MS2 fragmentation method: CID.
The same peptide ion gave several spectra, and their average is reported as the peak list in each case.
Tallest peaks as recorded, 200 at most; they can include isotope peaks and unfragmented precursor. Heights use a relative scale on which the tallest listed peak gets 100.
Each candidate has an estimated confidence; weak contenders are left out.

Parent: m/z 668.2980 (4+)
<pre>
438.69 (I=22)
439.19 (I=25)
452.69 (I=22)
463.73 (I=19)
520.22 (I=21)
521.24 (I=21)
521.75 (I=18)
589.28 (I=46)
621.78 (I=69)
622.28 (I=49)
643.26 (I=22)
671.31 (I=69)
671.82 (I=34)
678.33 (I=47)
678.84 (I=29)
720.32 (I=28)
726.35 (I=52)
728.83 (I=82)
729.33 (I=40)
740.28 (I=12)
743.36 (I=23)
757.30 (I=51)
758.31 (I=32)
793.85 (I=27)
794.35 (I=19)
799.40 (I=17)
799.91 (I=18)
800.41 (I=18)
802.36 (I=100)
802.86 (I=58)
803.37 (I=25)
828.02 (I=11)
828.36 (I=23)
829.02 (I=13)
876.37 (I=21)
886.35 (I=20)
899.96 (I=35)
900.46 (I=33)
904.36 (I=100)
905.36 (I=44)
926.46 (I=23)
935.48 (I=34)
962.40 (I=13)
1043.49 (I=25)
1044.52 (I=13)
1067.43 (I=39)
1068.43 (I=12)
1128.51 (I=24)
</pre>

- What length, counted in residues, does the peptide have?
  Residues: 23.

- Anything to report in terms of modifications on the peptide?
  No, none.

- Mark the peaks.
  m/z 452.69: b8++
m/z 463.73: y8++
m/z 521.24: y9++
m/z 521.75: y9++ isotope
m/z 589.28: y5
m/z 621.78: y11++
m/z 622.28: y11++ isotope
m/z 643.26: b6
m/z 671.31: y12++
m/z 671.82: y12++ isotope
m/z 720.32: y13-NH3++
m/z 726.35: y6
m/z 728.83: y13++
m/z 729.33: y13++ isotope
m/z 740.28: b7-NH3
m/z 757.30: b7
m/z 758.31: b7 isotope
m/z 793.85: y14-NH3++
m/z 794.35: y14-NH3++ isotope
m/z 802.36: y14++
m/z 802.86: y14++ isotope
m/z 803.37: y14++ 2nd isotope
m/z 828.02: y21+++
m/z 828.36: y21+++ isotope
m/z 876.37: a8
m/z 886.35: b8-H2O
m/z 904.36: b8
m/z 905.36: b8 isotope
m/z 926.46: y8
m/z 1067.43: b9
m/z 1068.43: b9 isotope
m/z 1128.51: y10

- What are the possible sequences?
  - TSSEHTNFYFDVNSDSLHDALDR, 99%

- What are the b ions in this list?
  b6, b7, b8 and b9.